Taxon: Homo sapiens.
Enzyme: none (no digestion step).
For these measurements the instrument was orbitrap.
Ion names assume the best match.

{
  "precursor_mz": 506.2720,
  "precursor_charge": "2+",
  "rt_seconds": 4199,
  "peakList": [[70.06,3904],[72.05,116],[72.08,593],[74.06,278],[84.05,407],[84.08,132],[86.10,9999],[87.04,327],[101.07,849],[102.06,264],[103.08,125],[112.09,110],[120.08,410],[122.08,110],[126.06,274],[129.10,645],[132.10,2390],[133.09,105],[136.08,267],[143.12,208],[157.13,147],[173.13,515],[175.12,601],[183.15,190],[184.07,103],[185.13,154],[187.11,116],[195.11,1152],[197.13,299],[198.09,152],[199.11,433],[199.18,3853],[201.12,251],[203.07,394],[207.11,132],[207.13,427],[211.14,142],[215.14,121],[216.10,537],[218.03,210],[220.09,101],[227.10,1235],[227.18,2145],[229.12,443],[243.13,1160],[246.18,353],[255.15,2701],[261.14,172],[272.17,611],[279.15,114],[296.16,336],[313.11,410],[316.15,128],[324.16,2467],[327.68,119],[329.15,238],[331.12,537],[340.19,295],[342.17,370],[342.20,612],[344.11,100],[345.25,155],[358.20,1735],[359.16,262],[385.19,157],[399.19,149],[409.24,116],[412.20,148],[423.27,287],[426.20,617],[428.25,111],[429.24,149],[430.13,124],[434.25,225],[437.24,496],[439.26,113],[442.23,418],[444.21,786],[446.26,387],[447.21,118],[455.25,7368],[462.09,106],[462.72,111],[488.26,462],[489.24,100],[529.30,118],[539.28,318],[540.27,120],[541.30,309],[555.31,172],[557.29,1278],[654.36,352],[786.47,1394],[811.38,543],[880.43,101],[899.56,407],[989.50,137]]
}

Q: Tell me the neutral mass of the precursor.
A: 1010.529 Da; that is (m/z − 1.00728) times 2.

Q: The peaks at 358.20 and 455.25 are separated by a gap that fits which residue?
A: The gap comes to 97.05. The residue that fits is proline (P), residue mass 97.05.

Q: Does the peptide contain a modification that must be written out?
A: Modifications to report: none.

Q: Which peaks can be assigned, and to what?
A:
70.06 → immonium P
84.05 → immonium E-H2O
86.10 → immonium L/I
101.07 → immonium Q
102.06 → immonium E
132.10 → y1
183.15 → internal-LP-CO
195.11 → internal-PP
198.09 → internal-SQ-H2O
199.11 → internal-PE-CO
201.12 → a2
211.14 → internal-LP
216.10 → internal-SQ
227.10 → internal-PE
229.12 → b2
243.13 → y2-H2O
261.14 → y2
316.15 → b3
324.16 → internal-PPE
340.19 → y3-H2O
358.20 → y3
426.20 → b4-H2O
437.24 → y4-H2O
444.21 → b4
455.25 → y4
529.30 → a5
539.28 → b5-H2O
540.27 → b5-NH3
557.29 → b5
654.36 → b6
880.43 → b8

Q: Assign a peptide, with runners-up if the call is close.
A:
* DLSQLPPEL - 0.99

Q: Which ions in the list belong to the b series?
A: b2, b3, b4, b5, b6 and b8.

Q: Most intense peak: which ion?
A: What appears at m/z 86.10 is immonium L/I, namely the immonium ion of leucine or isoleucine.